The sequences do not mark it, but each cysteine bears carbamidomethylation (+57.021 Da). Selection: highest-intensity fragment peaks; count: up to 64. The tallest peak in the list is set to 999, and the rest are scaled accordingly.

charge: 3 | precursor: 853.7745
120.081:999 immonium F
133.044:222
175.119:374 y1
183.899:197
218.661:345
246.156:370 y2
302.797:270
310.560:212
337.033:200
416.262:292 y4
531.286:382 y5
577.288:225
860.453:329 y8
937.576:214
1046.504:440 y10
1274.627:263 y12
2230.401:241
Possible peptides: {"HSPLYTVLAGFVEVGESLEDAVAR": 0.90}
Modified residues: none; Chemical formula: C115H179N29O37; Calculated mass: 2558.3017 Da; Explained intensity: 62%; Bond coverage: 7 of 23; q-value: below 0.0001; Protein's organism: Proteus mirabilis; Order not fixed by the main ion series: H1-V12, E13-V14, G15-E16, S17-E19, A21-V22

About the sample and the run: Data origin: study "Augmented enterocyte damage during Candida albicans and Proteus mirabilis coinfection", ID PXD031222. The study's record names Candida albicans and Proteus mirabilis HI4320. The sample: strain: HI4320; medium: KBM cell culture medium; treatment: none (unconditioned medium); time: 5 h. The proteins had been digested by trypsin. Mass spectrometer used: Q Exactive HF.